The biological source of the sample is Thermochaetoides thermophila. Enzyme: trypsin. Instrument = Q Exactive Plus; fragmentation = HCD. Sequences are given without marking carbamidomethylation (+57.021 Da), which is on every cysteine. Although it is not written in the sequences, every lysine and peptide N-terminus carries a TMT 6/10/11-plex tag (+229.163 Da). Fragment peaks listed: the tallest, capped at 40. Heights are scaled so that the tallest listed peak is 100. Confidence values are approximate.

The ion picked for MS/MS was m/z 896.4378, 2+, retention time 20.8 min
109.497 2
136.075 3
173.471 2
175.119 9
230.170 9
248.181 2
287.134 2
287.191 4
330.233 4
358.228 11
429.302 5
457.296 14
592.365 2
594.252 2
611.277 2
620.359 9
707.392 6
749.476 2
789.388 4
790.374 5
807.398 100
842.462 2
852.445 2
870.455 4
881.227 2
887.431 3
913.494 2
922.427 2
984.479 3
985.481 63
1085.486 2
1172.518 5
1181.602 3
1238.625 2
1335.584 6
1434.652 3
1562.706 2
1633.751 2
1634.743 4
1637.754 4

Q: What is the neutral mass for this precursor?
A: The expression (m/z − 1.00728) × 2 evaluates to 1790.861 Da.

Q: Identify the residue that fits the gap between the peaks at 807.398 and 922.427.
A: The gap equals 115.029 and corresponds to aspartate (D), which has a residue mass of 115.027.

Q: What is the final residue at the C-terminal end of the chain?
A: That is arginine (R).

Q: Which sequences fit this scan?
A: GAVYSYDPVGSYER
Reliability: near certain, 99%
Could also be: nothing close

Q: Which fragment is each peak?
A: y7 = 807.398, b7 = 985.481, b3 = 457.296, b2 = 358.228, intact tag = 230.170, b4 = 620.359, y1 = 175.119, b5 = 707.392, y11 = 1335.584, y7-NH3 = 790.374, a3 = 429.302, y10 = 1172.518, a2 = 330.233, b6 = 870.455, y7-H2O = 789.388, b1 = 287.191, parent-H2O^2 = 887.431, b9 = 1181.602, y12 = 1434.652, imm. Y = 136.075, y5 = 611.277, a4 = 592.365, y8 = 922.427, y5-NH3 = 594.252, y9 = 1085.486, y2-NH3 = 287.134, b6-H2O = 852.445, a6 = 842.462, b10 = 1238.625

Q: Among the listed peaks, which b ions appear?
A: b1, b2, b3, b4, b5, b6, b7, b9 and b10.

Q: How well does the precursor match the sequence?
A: From the calculated m/z, 896.4412, an error of -3.8 ppm follows.

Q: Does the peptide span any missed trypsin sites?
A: Zero missed sites.

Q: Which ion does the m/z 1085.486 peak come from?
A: That's y9 at m/z 1085.486, in other words the last 9 residues (YDPVGSYER), charge 1+.